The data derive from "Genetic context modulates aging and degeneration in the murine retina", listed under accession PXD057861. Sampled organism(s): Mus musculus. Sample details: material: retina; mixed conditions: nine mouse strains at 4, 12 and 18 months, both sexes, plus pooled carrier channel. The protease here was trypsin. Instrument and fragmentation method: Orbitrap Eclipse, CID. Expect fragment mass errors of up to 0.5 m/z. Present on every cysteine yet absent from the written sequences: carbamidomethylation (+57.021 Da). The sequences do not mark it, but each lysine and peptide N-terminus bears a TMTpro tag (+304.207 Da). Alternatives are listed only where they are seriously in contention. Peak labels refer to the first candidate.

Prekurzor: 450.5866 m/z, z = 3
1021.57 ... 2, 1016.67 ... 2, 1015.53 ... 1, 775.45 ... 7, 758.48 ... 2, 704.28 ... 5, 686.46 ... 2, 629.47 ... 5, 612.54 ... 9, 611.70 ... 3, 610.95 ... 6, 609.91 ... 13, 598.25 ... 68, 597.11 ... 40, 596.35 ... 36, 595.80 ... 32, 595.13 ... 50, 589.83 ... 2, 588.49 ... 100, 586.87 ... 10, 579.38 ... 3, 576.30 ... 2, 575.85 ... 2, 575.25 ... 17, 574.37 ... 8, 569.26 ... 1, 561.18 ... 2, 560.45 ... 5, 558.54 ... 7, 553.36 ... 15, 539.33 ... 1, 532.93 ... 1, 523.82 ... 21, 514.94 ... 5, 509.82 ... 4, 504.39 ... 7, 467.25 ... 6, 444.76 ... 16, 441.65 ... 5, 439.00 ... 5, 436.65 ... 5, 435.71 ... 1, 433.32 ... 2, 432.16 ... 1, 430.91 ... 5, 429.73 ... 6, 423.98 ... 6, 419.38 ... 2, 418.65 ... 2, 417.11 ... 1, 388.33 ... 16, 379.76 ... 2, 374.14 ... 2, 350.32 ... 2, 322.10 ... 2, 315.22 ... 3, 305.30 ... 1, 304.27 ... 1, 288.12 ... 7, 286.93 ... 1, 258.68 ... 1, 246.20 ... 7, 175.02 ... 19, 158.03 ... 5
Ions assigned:
mz,ion
588.49,b8^2
523.82,b7^2
175.02,y1
575.25,y5 or b2
444.76,p-H2O^3
388.33,y7^2 or b4^2
504.39,y4
467.25,b6^2
423.98,b5^2
704.28,y6
158.03,y1-NH3
579.38,b8-H2O^2
Peptide matches:
* NRAEASLER, almost certain
Monoisotopic mass: 1348.7384 Da
Mass error: -0.3 ppm
Intensity explained: 35%
Bond coverage: 5 of 8
Protein's organism: Mus musculus
Measured neutral mass: 1348.738 Da